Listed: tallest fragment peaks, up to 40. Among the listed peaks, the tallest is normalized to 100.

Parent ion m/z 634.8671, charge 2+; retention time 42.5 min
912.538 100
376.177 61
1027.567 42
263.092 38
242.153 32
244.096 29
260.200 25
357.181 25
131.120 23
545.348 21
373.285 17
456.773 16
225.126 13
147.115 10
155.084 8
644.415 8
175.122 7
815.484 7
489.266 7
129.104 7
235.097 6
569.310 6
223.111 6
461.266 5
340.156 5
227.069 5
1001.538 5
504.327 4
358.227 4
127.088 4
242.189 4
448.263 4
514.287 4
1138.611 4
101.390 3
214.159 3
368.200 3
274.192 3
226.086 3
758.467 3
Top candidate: IQDPGNVGTLVR
Chance of being right: 90%
Other contenders: none in contention
Modified residues: none; Monoisotopic mass: 1267.6884 Da; Share of listed intensity explained: 59%; Backbone bonds with an ion: 8 of 11; Residues whose order the peaks leave open: I1-Q2, G8-L10
Ion assignments:
y9: 912.538
y10: 1027.567
b2: 242.153
int QD: 244.096
b3: 357.181
y5: 545.348
y9++: 456.773
b2-NH3: 225.126
int PG: 155.084
y6: 644.415
y1: 175.122
y8: 815.484
y11-H2O++: 569.310
b3-NH3: 340.156
int PG-CO: 127.088
y9-NH3++: 448.263
y10++: 514.287
a2: 214.159
int PGNV: 368.200
y2: 274.192
y7: 758.467

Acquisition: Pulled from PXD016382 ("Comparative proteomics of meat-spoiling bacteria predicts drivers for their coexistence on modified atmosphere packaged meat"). Sample conditions: material: bacterial cells; medium: meat simulation medium; time: exponential growth phase. Cleavage enzyme: trypsin. Fragment spectra were generated by HCD and measured on Q Exactive HF-X.